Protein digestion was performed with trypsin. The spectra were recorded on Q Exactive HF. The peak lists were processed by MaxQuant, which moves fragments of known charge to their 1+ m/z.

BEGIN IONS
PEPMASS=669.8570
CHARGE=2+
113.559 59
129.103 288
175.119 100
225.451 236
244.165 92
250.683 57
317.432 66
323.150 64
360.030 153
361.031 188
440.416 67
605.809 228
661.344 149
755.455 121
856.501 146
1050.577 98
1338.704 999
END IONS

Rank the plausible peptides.
KC(cam)GHTNQLRPK
Confidence: 0.99

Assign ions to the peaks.
1338.70 [parent]; 129.10 [y_1-H2O]; 605.81 [y_10++]; 661.34 [parent-NH3++]; 856.50 [y_7]; 755.46 [y_6]; 1050.58 [y_9]; 244.17 [y_2]

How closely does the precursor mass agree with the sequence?
The calculated m/z equals 669.8566; accordingly, the error equals +0.6 ppm.

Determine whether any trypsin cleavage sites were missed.
Yes, 1: after K1.